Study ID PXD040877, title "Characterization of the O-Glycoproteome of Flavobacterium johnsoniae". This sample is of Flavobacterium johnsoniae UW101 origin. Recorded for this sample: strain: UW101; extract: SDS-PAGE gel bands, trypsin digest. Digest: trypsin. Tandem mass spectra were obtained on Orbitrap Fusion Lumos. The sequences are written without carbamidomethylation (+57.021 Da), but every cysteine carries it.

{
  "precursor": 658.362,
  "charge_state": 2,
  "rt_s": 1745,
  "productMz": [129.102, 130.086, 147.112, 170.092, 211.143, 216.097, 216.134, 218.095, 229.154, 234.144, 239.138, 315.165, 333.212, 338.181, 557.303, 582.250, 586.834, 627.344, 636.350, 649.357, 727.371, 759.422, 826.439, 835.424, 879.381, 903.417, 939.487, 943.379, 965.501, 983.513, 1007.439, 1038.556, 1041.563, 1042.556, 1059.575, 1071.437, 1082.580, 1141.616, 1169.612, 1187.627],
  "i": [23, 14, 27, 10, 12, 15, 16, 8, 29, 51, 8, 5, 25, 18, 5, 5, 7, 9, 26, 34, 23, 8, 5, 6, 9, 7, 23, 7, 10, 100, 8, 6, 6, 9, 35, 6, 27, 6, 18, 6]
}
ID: [Acetyl]-TIGSRPLTDVSK (90%)
PTMs: acetylation on the N-terminus | Share of listed intensity explained: 74% | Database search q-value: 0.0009 | Protein: SusC-like TonB-dependent receptor (Fjoh_4814, A5FAF5) | Protein's organism: Flavobacterium johnsoniae
Peak labels:
983.513: b9
234.144: y2
1059.575: y10
649.357: precursor-H2O++
229.154: a2
1082.580: b10
147.112: y1
636.350: b6-H2O
333.212: y3
129.102: y1-H2O
1169.612: b11
216.134: y2-H2O
130.086: y1-NH3
211.143: int. PL
965.501: b9-H2O
1042.556: y10-NH3
759.422: y7
239.138: b2-H2O
586.834: y11++
1141.616: a11
1041.563: y10-H2O
557.303: b5